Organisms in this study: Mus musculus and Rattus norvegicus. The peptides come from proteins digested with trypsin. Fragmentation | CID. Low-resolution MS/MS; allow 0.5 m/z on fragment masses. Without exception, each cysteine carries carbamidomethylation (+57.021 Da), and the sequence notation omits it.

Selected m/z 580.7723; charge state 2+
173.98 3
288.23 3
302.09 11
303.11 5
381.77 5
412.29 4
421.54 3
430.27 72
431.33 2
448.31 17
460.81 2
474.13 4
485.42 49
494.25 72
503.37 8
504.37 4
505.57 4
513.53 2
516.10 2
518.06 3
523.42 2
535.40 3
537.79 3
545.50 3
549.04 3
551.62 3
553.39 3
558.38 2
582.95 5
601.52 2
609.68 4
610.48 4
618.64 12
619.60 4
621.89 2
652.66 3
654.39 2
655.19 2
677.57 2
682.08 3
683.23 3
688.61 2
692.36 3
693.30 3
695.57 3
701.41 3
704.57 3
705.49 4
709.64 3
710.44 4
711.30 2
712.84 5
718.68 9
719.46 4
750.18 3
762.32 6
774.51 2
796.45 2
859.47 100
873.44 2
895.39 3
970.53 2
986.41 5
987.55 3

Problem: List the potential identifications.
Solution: [+42.0106]-MQPWQCLR
Assignment confidence: 99%

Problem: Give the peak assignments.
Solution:
859.47: y6
430.27: y6²⁺ or y3-H2O
494.25: y7²⁺
448.31: y3
302.09: b2
762.32: y5
986.41: b7
173.98: b1
288.23: y2
873.44: b6
970.53: y7-NH3